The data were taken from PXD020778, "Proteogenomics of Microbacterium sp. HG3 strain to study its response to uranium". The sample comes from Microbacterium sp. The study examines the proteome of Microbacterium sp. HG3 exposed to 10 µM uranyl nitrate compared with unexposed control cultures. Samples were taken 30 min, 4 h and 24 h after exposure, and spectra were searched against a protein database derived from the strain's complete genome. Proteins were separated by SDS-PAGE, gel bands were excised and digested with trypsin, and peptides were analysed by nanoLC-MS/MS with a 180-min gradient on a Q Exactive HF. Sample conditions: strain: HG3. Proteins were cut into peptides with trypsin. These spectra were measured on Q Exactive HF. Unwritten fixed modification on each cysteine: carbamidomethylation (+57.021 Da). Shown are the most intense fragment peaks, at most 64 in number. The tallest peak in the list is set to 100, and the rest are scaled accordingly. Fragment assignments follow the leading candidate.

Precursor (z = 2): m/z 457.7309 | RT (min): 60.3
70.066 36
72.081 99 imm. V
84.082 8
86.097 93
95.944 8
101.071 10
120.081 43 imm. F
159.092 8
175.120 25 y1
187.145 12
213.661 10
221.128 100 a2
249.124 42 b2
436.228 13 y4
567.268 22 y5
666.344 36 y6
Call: TFVMFGGR - high, 99%
Monoisotopic mass: 913.4480 Da
Error: -0.8 ppm
Bond coverage: 4 of 7
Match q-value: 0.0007
Precursor neutral mass: 913.447 Da
Residues whose order the peaks leave open: T1-F2, F5-G7